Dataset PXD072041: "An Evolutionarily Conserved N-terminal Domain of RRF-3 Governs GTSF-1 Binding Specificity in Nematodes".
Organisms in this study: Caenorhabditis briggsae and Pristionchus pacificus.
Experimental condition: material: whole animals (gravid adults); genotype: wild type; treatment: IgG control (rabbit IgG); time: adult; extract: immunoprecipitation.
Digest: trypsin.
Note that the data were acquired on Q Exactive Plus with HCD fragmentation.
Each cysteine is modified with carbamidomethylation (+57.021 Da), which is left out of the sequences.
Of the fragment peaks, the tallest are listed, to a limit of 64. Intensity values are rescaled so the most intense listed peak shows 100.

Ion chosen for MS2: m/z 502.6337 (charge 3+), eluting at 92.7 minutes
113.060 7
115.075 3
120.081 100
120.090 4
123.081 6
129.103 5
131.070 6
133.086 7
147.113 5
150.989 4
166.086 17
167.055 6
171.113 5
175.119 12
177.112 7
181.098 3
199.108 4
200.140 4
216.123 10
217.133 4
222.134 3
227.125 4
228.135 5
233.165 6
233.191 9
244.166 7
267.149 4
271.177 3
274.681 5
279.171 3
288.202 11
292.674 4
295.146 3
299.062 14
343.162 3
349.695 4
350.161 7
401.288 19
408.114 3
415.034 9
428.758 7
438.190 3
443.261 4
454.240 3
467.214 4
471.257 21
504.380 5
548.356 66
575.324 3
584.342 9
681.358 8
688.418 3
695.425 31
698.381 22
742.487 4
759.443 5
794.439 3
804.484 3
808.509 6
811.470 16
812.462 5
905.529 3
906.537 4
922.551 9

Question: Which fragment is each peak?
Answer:
| m/z | ion |
|---|---|
| 120.081 | F immonium |
| 175.119 | y1 |
| 200.140 | int. NI-28 |
| 227.125 | b4-18^2+ |
| 228.135 | int. NI |
| 267.149 | int. FF-28 |
| 271.177 | y2-17 |
| 274.681 | y4^2+ |
| 288.202 | y2 |
| 292.674 | b5^2+ |
| 295.146 | int. FF |
| 343.162 | int. DNI |
| 349.695 | b6^2+ |
| 401.288 | y3 |
| 443.261 | a4 |
| 471.257 | b4 |
| 548.356 | y4 |
| 584.342 | b5 |
| 681.358 | b6-17 |
| 695.425 | y5 |
| 698.381 | b6 |
| 794.439 | b7-17 |
| 808.509 | y6 |
| 811.470 | b7 |
| 905.529 | y7-17 |
| 922.551 | y7 |

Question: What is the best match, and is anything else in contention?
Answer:
1. KDNIINLFFILR - 0.99

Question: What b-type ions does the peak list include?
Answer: b4, b5, b6 and b7.

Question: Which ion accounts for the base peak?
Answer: You are looking at F immonium at m/z 120.081, which corresponds to the immonium ion of phenylalanine.

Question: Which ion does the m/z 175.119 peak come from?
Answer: Assignment for m/z 175.119: y1, i.e. the last residue (R), charge 1+.

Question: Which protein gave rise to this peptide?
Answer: DUF7064 domain-containing protein (WBGene00091972, A0A2A6BQZ1, Pristionchus pacificus), residues 118 to 129.